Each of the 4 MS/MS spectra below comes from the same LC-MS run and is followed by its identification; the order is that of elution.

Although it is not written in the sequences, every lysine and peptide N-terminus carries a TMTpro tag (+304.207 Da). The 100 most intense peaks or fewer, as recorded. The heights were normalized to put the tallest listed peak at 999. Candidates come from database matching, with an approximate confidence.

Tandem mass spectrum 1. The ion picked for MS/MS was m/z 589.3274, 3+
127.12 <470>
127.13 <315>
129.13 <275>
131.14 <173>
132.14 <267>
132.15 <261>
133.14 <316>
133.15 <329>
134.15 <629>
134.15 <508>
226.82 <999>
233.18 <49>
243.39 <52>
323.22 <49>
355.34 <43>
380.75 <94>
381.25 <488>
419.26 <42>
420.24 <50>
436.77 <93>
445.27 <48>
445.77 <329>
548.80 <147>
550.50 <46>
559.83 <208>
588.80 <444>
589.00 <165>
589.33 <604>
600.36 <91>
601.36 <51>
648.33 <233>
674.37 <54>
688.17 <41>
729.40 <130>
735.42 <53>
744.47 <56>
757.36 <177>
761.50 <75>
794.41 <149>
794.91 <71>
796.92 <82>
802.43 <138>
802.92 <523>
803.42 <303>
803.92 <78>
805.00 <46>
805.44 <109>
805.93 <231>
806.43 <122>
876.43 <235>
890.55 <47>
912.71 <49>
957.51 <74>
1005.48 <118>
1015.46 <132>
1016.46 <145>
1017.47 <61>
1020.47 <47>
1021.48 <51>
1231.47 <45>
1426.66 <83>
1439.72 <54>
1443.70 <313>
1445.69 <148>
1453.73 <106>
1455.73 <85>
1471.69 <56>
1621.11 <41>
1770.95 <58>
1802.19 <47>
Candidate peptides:
#1 NGGDIDEPGKR | 0.90
Labelled peaks: 761.50 [y4], 381.25 [y4^2+], 890.55 [y5], 445.77 [y5^2+], 559.83 [y7^2+], 674.37 [y10^2+], 419.26 [b1], 648.33 [b4], 876.43 [b6], 1005.48 [b7], 744.47 [y4-NH3], 436.77 [y5-H2O^2+], 589.33 [prec^3+], 127.12 [reporter ion], 127.13 [reporter ion], 129.13 [reporter ion], 131.14 [reporter ion], 132.14 [reporter ion], 132.15 [reporter ion], 133.14 [reporter ion], 133.15 [reporter ion], 134.15 [reporter ion], 134.15 [reporter ion]

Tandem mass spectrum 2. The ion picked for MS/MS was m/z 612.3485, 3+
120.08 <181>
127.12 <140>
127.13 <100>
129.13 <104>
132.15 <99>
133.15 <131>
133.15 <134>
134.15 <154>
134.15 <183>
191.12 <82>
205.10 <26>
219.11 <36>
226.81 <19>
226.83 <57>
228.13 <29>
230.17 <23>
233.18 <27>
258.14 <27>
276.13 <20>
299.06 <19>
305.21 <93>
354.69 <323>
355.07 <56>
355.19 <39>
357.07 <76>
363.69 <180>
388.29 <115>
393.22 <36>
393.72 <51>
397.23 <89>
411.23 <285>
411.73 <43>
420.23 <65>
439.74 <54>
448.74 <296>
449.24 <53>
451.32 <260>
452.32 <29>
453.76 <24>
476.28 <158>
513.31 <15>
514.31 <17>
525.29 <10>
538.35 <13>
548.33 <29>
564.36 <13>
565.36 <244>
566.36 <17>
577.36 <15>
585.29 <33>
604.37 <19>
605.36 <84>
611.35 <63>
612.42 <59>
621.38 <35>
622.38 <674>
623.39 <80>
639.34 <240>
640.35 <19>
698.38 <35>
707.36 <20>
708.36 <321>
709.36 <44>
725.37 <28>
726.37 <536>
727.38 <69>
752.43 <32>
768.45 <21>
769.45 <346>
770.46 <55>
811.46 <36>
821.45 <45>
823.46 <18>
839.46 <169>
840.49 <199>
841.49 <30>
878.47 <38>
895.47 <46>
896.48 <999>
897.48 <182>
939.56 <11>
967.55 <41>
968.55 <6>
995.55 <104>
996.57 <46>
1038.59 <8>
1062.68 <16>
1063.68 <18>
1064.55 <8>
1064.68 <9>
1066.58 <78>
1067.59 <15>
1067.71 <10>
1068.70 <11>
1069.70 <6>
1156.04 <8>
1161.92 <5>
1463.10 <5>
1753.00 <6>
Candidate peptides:
#1 GNYSLGVAFGNK | 0.99
Labelled peaks: 451.32 [y1], 565.36 [y2], 622.38 [y3], 769.45 [y4], 840.49 [y5], 939.56 [y6], 476.28 [b2], 639.34 [b3], 726.37 [b4], 839.46 [b5], 896.48 [b6], 995.55 [b7], 1066.58 [b8], 548.33 [y2-NH3], 605.36 [y3-NH3], 752.43 [y4-NH3], 823.46 [y5-NH3], 708.36 [b4-H2O], 821.45 [b5-H2O], 878.47 [b6-H2O], 698.38 [a4], 811.46 [a5], 967.55 [a7], 1038.59 [a8], 191.12 [AF-CO internal], 205.10 [FG internal], 219.11 [AF internal], 228.13 [GVA internal], 258.14 [SLG internal], 276.13 [AFG internal], 120.08 [F immonium], 305.21 [whole tag], 127.12 [reporter ion], 127.13 [reporter ion], 129.13 [reporter ion], 132.15 [reporter ion], 133.15 [reporter ion], 133.15 [reporter ion], 134.15 [reporter ion], 134.15 [reporter ion], 452.32 [y1 isotope], 566.36 [y2 isotope], 623.39 [y3 isotope], 640.35 [b3 isotope], 709.36 [b4-H2O isotope], 727.38 [b4 isotope], 770.46 [y4 isotope], 841.49 [y5 isotope], 897.48 [b6 isotope], 968.55 [a7 isotope], 1067.59 [b8 isotope]

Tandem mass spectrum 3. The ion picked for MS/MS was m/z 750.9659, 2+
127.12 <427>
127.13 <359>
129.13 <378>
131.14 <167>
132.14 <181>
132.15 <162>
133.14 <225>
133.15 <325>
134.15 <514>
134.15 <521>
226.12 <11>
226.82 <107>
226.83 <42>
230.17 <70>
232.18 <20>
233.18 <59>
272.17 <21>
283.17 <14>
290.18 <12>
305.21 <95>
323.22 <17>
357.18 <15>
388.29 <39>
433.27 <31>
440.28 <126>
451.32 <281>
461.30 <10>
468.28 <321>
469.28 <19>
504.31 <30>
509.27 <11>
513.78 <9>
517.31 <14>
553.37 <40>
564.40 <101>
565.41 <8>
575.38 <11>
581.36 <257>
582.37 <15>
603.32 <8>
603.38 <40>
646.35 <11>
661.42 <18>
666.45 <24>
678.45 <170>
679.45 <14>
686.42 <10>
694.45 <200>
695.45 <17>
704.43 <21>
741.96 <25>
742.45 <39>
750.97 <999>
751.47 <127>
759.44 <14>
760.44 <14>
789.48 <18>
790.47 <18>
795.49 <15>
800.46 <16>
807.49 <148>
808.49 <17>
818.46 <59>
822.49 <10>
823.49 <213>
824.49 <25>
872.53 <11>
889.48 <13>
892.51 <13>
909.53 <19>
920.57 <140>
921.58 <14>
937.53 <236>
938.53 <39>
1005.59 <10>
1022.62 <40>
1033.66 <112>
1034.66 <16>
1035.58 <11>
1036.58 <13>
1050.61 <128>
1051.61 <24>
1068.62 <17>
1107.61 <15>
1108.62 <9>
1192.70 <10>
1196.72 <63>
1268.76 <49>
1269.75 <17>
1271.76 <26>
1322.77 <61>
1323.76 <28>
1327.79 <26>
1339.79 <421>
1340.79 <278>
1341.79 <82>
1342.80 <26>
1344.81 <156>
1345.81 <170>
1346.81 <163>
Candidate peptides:
#1 YLLENIK | 0.99
Labelled peaks: 451.32 [y1], 564.40 [y2], 678.45 [y3], 807.49 [y4], 920.57 [y5], 1033.66 [y6], 468.28 [b1], 581.36 [b2], 694.45 [b3], 823.49 [b4], 937.53 [b5], 1050.61 [b6], 661.42 [y3-NH3], 789.48 [y4-H2O], 440.28 [a1], 553.37 [a2], 666.45 [a3], 795.49 [a4], 909.53 [a5], 1022.62 [a6], 741.96 [prec-H2O^2+], 742.45 [prec-NH3^2+], 750.97 [prec^2+], 357.18 [LEN internal], 305.21 [whole tag], 127.12 [reporter ion], 127.13 [reporter ion], 129.13 [reporter ion], 131.14 [reporter ion], 132.14 [reporter ion], 132.15 [reporter ion], 133.14 [reporter ion], 133.15 [reporter ion], 134.15 [reporter ion], 134.15 [reporter ion], 469.28 [b1 isotope], 565.41 [y2 isotope], 582.37 [b2 isotope], 679.45 [y3 isotope], 695.45 [b3 isotope], 751.47 [prec^2+ isotope], 790.47 [y4-H2O isotope], 808.49 [y4 isotope], 824.49 [b4 isotope], 921.58 [y5 isotope], 938.53 [b5 isotope], 1034.66 [y6 isotope], 1051.61 [b6 isotope]

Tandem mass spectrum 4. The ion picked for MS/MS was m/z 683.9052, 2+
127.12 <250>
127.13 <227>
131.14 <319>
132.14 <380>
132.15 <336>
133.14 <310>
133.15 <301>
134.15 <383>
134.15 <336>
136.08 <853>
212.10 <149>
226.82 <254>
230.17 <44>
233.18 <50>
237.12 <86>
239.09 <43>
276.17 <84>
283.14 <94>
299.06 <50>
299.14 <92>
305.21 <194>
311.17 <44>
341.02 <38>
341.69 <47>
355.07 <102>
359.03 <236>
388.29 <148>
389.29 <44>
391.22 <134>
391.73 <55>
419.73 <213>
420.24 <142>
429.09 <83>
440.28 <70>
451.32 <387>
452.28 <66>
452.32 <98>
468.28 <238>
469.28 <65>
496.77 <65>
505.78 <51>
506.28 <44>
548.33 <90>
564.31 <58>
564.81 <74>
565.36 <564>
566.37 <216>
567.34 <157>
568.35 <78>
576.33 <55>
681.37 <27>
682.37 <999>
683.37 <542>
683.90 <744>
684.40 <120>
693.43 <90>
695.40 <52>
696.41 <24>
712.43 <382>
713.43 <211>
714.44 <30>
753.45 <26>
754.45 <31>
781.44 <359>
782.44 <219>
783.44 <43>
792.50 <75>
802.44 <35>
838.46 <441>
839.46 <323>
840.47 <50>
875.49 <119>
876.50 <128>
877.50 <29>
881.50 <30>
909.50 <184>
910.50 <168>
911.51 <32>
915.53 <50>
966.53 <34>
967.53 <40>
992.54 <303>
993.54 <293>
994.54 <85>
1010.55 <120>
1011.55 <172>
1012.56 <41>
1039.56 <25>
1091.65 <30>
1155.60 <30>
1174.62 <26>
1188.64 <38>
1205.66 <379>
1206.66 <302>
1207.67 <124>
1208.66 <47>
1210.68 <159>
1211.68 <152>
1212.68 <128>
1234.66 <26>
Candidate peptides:
#1 FLQVVAETR | 0.90
Labelled peaks: 276.17 [y2], 802.44 [y7], 915.53 [y8], 452.28 [b1], 565.36 [b2], 693.43 [b3], 792.50 [b4], 1091.65 [b7], 683.90 [prec^2+], 305.21 [whole tag], 127.12 [reporter ion], 127.13 [reporter ion], 131.14 [reporter ion], 132.14 [reporter ion], 132.15 [reporter ion], 133.14 [reporter ion], 133.15 [reporter ion], 134.15 [reporter ion], 134.15 [reporter ion], 566.37 [b2 isotope]
Probably co-isolated: YVDVGATYYFNK (3+), giving 451.32 [y1], 567.34 [b2], 682.37 [b3], 712.43 [y3], 781.44 [b4], 838.46 [b5], 875.49 [y4], 909.50 [b6], 1010.55 [b7]

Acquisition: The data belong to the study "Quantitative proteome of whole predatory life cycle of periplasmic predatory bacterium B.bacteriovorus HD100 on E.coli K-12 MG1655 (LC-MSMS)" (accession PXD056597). In terms of species, the sample is from Bdellovibrio bacteriovorus HD100. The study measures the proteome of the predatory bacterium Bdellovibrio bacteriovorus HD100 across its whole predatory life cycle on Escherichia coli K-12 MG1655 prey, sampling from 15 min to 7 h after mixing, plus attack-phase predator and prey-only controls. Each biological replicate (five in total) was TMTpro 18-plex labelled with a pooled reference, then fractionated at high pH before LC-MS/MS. Recorded for this sample: strain: HD100 and K-12 MG1655; material: cell pellet; genotype: wild type; medium: Ca/HEPES buffer. Protease: trypsin. Acquisition was done on Orbitrap Fusion Lumos.